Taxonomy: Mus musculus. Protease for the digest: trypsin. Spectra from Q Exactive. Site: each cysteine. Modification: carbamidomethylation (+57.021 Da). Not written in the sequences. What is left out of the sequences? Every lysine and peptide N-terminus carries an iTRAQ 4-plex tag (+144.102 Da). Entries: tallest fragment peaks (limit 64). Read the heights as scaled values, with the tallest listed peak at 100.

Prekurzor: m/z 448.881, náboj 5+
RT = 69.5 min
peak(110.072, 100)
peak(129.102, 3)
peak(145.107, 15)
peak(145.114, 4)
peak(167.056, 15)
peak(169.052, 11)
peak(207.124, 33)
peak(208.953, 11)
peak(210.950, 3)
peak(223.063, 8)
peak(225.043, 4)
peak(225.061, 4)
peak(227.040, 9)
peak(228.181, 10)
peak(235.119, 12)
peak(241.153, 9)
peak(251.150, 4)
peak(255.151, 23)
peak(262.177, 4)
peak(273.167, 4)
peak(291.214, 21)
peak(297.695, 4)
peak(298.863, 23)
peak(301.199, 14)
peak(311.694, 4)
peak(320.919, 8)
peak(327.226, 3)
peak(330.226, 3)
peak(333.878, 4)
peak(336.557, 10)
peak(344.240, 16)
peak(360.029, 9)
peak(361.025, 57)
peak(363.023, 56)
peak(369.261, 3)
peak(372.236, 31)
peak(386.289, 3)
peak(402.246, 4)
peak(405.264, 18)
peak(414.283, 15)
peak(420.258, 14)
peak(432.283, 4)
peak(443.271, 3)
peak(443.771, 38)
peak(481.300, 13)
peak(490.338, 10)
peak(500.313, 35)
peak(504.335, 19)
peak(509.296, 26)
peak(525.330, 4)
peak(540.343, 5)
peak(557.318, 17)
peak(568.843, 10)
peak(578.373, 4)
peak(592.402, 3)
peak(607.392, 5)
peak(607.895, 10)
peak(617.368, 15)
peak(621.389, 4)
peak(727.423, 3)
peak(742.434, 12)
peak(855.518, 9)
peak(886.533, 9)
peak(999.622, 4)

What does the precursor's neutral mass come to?
The m/z less the proton mass (1.00728), all multiplied by 5, is 2239.369 Da.

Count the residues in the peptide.
A total of 15 residues.

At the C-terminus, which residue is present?
K, that is, lysine.

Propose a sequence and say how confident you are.
AGVHIKLPHLGKHEK
Confidence: almost certain
Alternative assignments: none in contention

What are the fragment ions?
H immonium = 110.07 | y_5^2 = 443.77 | y_6^2 = 500.31 | int PH-28 = 207.12 | b_3 = 372.24 | b_4 = 509.30 | b_6^3 = 298.86 | b_4^2 = 255.15 | y_1 = 291.21 | b_7^2 = 504.34 | y_3 = 557.32 | a_3 = 344.24 | y_8^2 = 617.37 | y_2 = 420.26 | a_4 = 481.30 | int PH = 235.12 | y_7^2 = 568.84 | b_7^3 = 336.56 | y_5 = 886.53 | y_10^3 = 540.34 | y_6^3 = 333.88 | y_6 = 999.62 | int HI = 251.15 | y_2-18 = 402.25 | b_2 = 273.17 | b_9^2 = 621.39 | b_5^2 = 311.69 | int GK = 330.23 | int IK = 386.29

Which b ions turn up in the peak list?
b2, b3, b4, b5, b6, b7 and b9.